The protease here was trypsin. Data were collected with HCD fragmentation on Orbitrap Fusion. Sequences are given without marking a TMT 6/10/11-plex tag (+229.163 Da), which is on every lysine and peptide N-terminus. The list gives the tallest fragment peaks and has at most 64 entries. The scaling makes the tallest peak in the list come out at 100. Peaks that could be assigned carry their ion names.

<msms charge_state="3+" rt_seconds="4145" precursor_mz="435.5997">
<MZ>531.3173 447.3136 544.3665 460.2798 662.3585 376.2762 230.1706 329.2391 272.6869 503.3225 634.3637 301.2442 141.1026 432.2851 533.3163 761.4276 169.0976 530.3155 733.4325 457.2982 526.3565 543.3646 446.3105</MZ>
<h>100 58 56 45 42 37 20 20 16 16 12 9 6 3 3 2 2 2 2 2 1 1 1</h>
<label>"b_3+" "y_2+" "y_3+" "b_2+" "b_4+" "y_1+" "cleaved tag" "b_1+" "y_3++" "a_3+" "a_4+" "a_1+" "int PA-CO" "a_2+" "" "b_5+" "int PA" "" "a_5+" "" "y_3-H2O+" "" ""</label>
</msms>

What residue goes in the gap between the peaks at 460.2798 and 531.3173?
The spacing comes out at 71.0375. That corresponds to alanine (A), residue mass 71.0371.

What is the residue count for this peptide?
8 residues.

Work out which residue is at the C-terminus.
Lysine, K.

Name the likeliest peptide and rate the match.
VMAMVPAK (99%)

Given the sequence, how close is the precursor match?
By calculation the m/z is 435.5993, which means an error of +0.8 ppm.